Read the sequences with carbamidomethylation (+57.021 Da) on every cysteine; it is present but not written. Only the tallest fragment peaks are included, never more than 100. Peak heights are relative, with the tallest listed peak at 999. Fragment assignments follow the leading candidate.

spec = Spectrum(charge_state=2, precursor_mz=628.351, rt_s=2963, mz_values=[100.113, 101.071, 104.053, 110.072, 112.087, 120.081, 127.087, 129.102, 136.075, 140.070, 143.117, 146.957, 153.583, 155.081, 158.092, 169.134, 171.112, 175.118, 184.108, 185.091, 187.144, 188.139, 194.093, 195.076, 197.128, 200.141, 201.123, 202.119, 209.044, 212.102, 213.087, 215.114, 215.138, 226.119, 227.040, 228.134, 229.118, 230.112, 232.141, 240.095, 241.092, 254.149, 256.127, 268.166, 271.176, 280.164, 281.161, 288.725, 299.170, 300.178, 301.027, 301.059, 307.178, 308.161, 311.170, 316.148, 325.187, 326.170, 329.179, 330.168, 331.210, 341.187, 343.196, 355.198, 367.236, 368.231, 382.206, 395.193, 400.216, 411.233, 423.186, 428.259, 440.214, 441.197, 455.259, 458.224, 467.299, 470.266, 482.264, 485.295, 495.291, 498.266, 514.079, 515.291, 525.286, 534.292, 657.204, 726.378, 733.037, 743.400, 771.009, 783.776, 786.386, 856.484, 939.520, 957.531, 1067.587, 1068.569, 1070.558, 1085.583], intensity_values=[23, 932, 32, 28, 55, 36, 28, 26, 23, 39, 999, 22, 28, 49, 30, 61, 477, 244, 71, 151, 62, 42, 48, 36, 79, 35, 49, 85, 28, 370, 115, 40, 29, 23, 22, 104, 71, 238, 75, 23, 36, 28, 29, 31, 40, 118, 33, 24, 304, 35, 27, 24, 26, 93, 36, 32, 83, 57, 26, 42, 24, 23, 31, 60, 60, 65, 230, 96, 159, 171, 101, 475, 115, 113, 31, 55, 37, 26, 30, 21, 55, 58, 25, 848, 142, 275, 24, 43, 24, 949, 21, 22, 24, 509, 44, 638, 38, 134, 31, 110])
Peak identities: imm(Q) 101.071, imm(R-NH3) 112.087, a2 143.117, y1-NH3 158.092, int(PV-CO) 169.134, b2 171.112, y1 175.118, int(SP) 185.091, int(TL-CO) 187.144, int(PV) 197.128, int(IS) 201.123, int(QT-CO) 202.119, int(QT-H2O) 212.102, y2-NH3 215.114, int(TL) 215.138, int(VQ) 228.134, int(LD) 229.118, int(QT) 230.112, y2 232.141, int(PVG) 254.149, a3 271.176, b3-H2O 281.161, b3 299.170, int(VQT-H2O) 311.170, int(DIS) 316.148, int(QTL-H2O) 325.187, int(VQT) 329.179, y3 331.210, int(QTL) 343.196, b4-H2O 382.206, b4 400.216, y4-NH3 411.233, y4 428.259, int(QTLD) 458.224, y9-H2O(2+) 470.266, b5-H2O 495.291, y5-NH3 498.266, y5 515.291, y10-H2O(2+) 534.292, y7-NH3 726.378, y7 743.400, y8 856.484, y9-H2O 939.520, y9 957.531, y10-H2O 1067.587, y10-NH3 1068.569, y10 1085.583
Top hit: AVQTLDISPVGR
Confidence in the match: secure
Close rivals: nothing close
PTMs: none | Formula: C54H94N16O18 | Monoisotopic mass: 1254.6932 Da | Share of listed intensity explained: 80% | Bond coverage: 9 of 11 | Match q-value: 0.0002 | Protein: Putative NiFe hydrogenase large subunit (NITMOv2_1640, A0A088NAA0) | Position in protein: 2-13 | Measured neutral mass: 1254.687 Da

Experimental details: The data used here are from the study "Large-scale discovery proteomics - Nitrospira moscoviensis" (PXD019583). The sample originates from Nitrospira moscoviensis. Sample conditions: run type: fraction series; strain: M-1; genome: NZ_CP011801.1; material: cells; medium: NOB mineral salts medium with nitrite; setting: membrane bioreactor, steady state; extract: soluble protein fraction, high pH reversed-phase fractionated; fraction: high pH fraction 5. Enzymatic digestion was performed using trypsin. Instrument: Q Exactive.